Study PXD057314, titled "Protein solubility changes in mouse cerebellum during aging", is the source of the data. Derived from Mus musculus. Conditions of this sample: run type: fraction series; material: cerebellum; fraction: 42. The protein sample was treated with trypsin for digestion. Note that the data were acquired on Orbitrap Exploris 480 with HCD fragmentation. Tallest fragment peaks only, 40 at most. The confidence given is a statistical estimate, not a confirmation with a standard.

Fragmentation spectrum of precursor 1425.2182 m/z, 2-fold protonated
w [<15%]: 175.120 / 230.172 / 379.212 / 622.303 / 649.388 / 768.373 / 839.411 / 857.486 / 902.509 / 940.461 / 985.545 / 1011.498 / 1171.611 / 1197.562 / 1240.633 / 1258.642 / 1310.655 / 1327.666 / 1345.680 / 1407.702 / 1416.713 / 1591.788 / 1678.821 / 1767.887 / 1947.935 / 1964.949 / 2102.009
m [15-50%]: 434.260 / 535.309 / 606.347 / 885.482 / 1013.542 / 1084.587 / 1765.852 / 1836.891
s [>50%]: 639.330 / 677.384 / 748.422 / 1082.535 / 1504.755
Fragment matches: 175.120 is y1 | 379.212 is y3 | 639.330 is y5 | 768.373 is y6 | 839.411 is y7 | 940.461 is y8 | 1011.498 is y9 | 1082.535 is y10 | 1197.562 is y11 | 1310.655 is y12 | 1407.702 is y13 | 1504.755 is y14 | 1591.788 is y15 | 1678.821 is y16 | 1765.852 is y17 | 1836.891 is y18 | 1964.949 is y19 | 2102.009 is y20 | 434.260 is b1 | 535.309 is b2 | 606.347 is b3 | 677.384 is b4 | 748.422 is b5 | 885.482 is b6 | 1013.542 is b7 | 1084.587 is b8 | 1171.611 is b9 | 1258.642 is b10 | 1345.680 is b11 | 1767.887 is b15 | 622.303 is y5-NH3 | 1947.935 is y19-NH3 | 1240.633 is b10-H2O | 1327.666 is b11-H2O | 649.388 is a4 | 857.486 is a6 | 985.545 is a7 | 1416.713 is prec-NH3++
Top candidate: [TMTpro]-ETAAAHQASSSPPIDAATAEPYGFR
Estimated probability: 99%
Chemical formula: C118[13C]7H190N32[15N]2O42 | Share of listed intensity explained: 98% | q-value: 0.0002 | Protein's organism: Mus musculus